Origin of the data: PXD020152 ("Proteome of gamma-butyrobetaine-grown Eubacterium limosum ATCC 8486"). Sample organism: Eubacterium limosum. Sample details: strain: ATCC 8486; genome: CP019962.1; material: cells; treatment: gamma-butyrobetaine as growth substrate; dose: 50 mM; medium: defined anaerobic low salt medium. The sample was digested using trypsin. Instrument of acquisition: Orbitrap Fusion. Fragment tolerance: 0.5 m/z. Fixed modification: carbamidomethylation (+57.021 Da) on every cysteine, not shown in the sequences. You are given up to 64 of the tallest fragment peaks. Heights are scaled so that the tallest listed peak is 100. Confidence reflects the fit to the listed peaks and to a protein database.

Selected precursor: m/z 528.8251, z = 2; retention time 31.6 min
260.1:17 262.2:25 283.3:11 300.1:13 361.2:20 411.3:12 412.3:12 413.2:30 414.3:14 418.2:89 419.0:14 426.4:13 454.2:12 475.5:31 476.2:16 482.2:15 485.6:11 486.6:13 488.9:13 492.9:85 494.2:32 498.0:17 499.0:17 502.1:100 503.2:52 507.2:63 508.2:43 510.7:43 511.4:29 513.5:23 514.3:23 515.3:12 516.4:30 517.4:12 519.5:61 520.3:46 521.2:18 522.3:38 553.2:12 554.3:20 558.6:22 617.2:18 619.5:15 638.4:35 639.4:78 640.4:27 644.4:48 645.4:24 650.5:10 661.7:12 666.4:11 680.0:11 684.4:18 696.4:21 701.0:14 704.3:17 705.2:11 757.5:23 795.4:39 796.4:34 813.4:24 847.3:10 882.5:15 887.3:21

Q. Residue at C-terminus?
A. R, arginine.

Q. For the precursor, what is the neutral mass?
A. From (m/z − 1.00728) × 2 we get 1055.636 Da.

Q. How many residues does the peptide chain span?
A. Length: 10 residues.

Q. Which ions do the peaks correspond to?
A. 262.2 [y(2) +SR]; 361.2 [y(3) +V]; 418.2 [y(4) +G]; 644.4 [y(6) +LL]; 757.5 [y(7) +I]; 300.1 [b(3) +ADI]; 413.2 [b(4) +I]; 639.4 [b(6) +LL]; 696.4 [b(7) +G]; 795.4 [b(8) +V]; 882.5 [b(9) +S]; 514.3 [y(5)-17]; 519.5 [precursor-18^2]; 419.0 [y(4) 13C]; 640.4 [b(6) 13C]; 645.4 [y(6) 13C]

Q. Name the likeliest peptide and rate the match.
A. ADIILLGVSR
Probability: 0.99

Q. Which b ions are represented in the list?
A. b3, b4, b6, b7, b8 and b9.